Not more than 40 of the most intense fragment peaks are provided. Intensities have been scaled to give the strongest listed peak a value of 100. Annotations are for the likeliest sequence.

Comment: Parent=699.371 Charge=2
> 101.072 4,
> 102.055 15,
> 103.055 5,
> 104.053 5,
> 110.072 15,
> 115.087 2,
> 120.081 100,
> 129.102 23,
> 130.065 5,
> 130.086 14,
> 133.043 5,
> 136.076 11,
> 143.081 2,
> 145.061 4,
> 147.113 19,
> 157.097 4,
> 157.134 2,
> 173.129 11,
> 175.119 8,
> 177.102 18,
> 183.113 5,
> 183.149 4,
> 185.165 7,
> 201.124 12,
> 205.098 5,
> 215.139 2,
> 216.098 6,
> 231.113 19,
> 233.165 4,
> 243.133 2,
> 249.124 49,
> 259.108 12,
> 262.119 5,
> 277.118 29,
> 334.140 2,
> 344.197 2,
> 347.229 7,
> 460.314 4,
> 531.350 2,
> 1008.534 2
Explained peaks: 102.055 a1+, 120.081 imm(F), 129.102 y1-H2O+, 130.086 y1-NH3+, 145.061 int. SG, 147.113 y1+, 173.129 int. IS-CO, 183.113 int. IS-H2O, 201.124 int. IS, 216.098 int. SGA, 249.124 a2+, 259.108 b2-H2O+, 277.118 b2+, 334.140 int. AFD, 347.229 y3+, 460.314 y4+, 531.350 y5+, 1008.534 y10+
First choice: EFISGAFDALSLK - 99%
Mods: none
Formula: C65H100N14O20
Theoretical neutral mass: 1396.7238 Da

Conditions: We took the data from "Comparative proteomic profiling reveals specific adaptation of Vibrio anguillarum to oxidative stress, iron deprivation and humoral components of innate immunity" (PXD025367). Source species: Vibrio anguillarum. Cleaved with trypsin. Instrument: Q Exactive; fragmentation: HCD.